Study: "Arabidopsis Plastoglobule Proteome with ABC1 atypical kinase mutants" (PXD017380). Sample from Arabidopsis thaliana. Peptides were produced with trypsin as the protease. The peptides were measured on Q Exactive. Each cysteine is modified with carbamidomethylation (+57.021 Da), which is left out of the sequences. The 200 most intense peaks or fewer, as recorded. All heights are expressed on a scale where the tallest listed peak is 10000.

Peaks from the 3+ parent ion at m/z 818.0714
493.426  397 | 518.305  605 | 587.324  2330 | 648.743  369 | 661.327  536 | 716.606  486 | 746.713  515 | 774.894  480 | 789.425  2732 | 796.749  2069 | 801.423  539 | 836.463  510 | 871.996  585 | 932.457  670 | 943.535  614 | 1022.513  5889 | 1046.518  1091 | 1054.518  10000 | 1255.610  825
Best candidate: TDKPFGINGSM[+15.9949]DLRDGVDASGRK
Probability: 0.60
Fragment ions: 518.305 [y5] | 587.324 [y11^2] | 789.425 [y8] | 932.457 [y18^2] | 1022.513 [y20-CH4SO^2] | 1054.518 [y20^2]